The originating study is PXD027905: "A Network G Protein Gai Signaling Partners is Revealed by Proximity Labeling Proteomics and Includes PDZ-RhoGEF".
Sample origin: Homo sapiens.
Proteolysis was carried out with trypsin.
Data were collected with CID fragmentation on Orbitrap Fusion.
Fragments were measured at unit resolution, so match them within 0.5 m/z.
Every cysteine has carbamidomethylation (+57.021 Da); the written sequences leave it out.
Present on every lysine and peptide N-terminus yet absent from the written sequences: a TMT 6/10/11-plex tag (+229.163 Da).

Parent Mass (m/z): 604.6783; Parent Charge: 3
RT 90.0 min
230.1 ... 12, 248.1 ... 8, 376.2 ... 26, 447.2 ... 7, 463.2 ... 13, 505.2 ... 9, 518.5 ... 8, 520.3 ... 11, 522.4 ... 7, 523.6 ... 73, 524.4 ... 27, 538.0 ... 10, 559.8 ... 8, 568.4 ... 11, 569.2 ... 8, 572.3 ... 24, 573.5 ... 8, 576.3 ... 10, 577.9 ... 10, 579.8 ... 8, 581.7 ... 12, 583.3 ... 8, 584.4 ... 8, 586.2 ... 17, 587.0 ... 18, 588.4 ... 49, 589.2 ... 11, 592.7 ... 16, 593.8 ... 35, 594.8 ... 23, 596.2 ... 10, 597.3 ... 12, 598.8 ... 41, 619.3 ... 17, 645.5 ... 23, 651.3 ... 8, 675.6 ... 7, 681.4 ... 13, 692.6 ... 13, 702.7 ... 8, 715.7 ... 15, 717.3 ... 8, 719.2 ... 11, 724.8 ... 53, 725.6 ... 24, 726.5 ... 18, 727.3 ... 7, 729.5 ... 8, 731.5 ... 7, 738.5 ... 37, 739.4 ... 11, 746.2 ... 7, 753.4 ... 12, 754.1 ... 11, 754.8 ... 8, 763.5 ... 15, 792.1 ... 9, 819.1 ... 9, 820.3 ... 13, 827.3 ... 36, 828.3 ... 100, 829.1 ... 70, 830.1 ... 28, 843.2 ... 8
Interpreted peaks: 376.2 is y1 +K, 523.6 is y2 +F, 651.3 is y3 +Q, 738.5 is y4 +S, 463.2 is y6^2 +SV, 505.2 is b3 +MSG, 675.6 is b4 +R[Methyl], 538.0 is b9^2, 719.2 is b12^2 +SQF, 645.5 is b11^2 or y10-18^2, 598.8 is prec-18^3, 524.4 is y2 iso1, 739.4 is y4 iso1
Candidate: MSGR[Methyl]GVGSVSQFK
P(correct): 0.80
Neutral mass: 1811.013 Da